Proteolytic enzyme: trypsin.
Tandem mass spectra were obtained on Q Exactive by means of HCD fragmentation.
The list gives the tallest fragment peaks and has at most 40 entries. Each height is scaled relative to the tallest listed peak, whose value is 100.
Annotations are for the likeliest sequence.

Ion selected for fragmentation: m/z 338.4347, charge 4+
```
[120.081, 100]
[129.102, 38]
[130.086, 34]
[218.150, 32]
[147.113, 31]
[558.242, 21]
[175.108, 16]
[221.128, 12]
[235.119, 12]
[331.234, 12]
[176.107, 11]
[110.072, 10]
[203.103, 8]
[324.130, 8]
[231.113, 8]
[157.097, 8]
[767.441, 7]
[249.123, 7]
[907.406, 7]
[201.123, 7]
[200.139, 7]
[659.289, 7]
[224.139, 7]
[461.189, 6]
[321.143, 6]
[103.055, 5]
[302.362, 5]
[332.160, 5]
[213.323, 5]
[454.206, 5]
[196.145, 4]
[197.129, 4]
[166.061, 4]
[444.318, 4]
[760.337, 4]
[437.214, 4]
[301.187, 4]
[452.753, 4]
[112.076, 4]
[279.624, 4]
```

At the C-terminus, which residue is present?
Lysine, written K.

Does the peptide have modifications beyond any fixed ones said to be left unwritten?
No, none to report.

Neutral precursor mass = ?
1349.710 Da, i.e. (m/z − 1.00728) × 4.

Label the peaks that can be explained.
147.11 = y1, 218.15 = y2, 331.23 = y3, 444.32 = y4, 767.44 = y7, 452.75 = y8++, 249.12 = b2, 907.41 = b8, 454.21 = b8++, 129.10 = y1-H2O, 130.09 = y1-NH3, 200.14 = y2-H2O, 201.12 = y2-NH3, 231.11 = b2-H2O, 332.16 = b3-H2O, 221.13 = a2, 175.11 = int TT-CO, 203.10 = int TT, 235.12 = int PH, 324.13 = int HAD, 437.21 = int TTPH, 461.19 = int HHAD, 558.24 = int PHHAD, 110.07 = Imm-H, 120.08 = Imm-F

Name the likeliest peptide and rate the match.
FTTPHHADLLAK
Posterior probability: 99%

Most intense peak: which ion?
That's Imm-F at m/z 120.081, in other words the immonium ion of phenylalanine.

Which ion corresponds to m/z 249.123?
Peak at m/z 249.123, assigned b2: the first 2 residues (FT), charge 1+.

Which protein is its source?
SCO family protein (C3928_02740, A0A2S6F5Q9), residues 195 to 206 (shared; other genes: 6).